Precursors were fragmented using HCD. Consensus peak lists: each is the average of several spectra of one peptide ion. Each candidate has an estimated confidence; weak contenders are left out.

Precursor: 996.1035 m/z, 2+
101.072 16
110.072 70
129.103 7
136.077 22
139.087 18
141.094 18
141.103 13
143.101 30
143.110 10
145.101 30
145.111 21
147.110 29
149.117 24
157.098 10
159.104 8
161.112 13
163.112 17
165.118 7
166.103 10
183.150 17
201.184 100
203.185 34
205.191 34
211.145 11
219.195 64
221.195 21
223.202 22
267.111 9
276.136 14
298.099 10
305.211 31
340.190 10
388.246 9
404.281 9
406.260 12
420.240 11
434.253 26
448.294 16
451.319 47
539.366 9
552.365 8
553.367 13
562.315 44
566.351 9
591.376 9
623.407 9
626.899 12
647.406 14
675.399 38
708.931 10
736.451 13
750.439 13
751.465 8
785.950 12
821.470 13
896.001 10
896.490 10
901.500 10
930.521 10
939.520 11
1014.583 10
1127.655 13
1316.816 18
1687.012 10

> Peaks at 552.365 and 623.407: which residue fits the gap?
The residue mass of alanine (A) is 71.037, which matches the gap of 71.042.

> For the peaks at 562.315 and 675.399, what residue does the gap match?
Spacing 113.084 -> leucine or isoleucine (L/I), residue mass 113.084.

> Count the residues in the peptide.
12 residues long.

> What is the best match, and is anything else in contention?
(itraq8)-EQLPELILQATK(itraq8)
Match confidence: 0.99
Alternative assignments: none

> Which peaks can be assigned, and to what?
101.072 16 imm. Q
110.072 70 ?
129.103 7 ?
136.077 22 ?
139.087 18 ?
141.094 18 ?
141.103 13 ?
143.101 30 ?
143.110 10 ?
145.101 30 ?
145.111 21 ?
147.110 29 ?
149.117 24 ?
157.098 10 ?
159.104 8 ?
161.112 13 ?
163.112 17 ?
165.118 7 ?
166.103 10 ?
183.150 17 ?
201.184 100 ?
203.185 34 ?
205.191 34 ?
211.145 11 ?
219.195 64 ?
221.195 21 ?
223.202 22 ?
267.111 9 ?
276.136 14 ?
298.099 10 ?
305.211 31 cleaved tag
340.190 10 internal LPE
388.246 9 ?
404.281 9 ?
406.260 12 a1
420.240 11 ?
434.253 26 b1
448.294 16 ?
451.319 47 y1
539.366 9 ?
552.365 8 y2
553.367 13 ?
562.315 44 b2
566.351 9 internal PELIL
591.376 9 ?
623.407 9 y3
626.899 12 ?
647.406 14 a3
675.399 38 b3
708.931 10 ?
736.451 13 ?
750.439 13 ?
751.465 8 y4
785.950 12 ?
821.470 13 ?
896.001 10 ?
896.490 10 ?
901.500 10 b5
930.521 10 ?
939.520 11 ?
1014.583 10 b6
1127.655 13 b7
1316.816 18 y9
1687.012 10 ?

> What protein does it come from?
Iron-sulfur cluster repair protein YtfE (ytfE, P69506), residues 89 to 100.

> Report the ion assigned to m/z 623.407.
m/z 623.407 corresponds to y3, i.e. the last 3 residues (ATK), charge 1+.